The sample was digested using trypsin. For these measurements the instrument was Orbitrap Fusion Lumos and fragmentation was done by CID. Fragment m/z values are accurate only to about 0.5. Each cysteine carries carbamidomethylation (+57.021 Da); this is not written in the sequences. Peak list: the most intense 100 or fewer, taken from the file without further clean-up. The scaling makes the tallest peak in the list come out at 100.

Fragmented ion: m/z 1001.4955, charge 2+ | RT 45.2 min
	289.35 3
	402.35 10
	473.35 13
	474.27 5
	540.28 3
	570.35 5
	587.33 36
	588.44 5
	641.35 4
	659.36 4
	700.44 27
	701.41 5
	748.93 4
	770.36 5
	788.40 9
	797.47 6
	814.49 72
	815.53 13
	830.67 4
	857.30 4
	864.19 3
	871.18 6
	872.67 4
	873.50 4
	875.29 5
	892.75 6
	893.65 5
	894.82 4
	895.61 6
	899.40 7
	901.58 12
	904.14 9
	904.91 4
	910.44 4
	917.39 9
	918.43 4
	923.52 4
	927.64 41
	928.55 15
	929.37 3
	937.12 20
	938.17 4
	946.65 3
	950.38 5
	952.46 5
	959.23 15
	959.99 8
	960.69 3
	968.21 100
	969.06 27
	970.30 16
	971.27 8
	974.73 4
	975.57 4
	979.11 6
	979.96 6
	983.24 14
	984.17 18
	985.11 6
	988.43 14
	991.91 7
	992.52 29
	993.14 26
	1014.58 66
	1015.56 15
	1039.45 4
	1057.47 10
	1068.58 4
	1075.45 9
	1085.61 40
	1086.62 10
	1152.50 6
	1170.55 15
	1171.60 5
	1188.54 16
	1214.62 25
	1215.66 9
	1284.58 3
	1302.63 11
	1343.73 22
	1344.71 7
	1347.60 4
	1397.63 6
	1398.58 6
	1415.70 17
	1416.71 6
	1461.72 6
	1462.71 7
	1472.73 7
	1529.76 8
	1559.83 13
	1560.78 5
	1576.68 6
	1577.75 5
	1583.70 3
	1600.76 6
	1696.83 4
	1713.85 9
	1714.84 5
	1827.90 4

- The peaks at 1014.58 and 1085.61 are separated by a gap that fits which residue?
  Subtraction gives 71.03, which matches the residue mass of alanine (A) (71.04).

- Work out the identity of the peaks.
  y7 at 814.49 | y9 at 1014.58 | y8 at 927.64 | y10 at 1085.61 | y5 at 587.33 | prec-18^2 at 992.52 | y6 at 700.44 | y11 at 1214.62 | y12 at 1343.73 | b14 at 1415.70 | b12 at 1188.54 | y9 M+1 at 1015.56 | y8 M+1 at 928.55 | b12-18 at 1170.55 | b10 at 988.43 | y7 M+1 at 815.53 | y4 at 473.35 | y14 at 1559.83 | y17^2 at 901.58 | b13 at 1302.63 | y3 at 402.35 | b11-18 at 1057.47 | y10 M+1 at 1086.62 | b8 at 788.40 | b9 at 917.39 | b11 at 1075.45 | b17 at 1713.85 | y11 M+1 at 1215.66 | b15 at 1529.76 | y13 at 1472.73 | y12 M+1 at 1344.71 | b9-18 at 899.40 | y7-17 at 797.47 | b14-18 at 1397.63 | b14 M+1 at 1416.71 | b16 at 1600.76 | y5-17 at 570.35 | b17 M+1 at 1714.84 | y4 M+1 at 474.27 | y6 M+1 at 701.41 | b8-18 at 770.36 | y5 M+1 at 588.44 | y14 M+1 at 1560.78 | b17-17 at 1696.83 | b9 M+1 at 918.43 | b7 at 659.36 | b18 at 1827.90 | b7-18 at 641.35 | y8-17 at 910.44 | y10-17 at 1068.58 | b13-18 at 1284.58 | b16-17 at 1583.70

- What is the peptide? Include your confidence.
  1. LSGGQSEEEASLNLNAINR (0.99)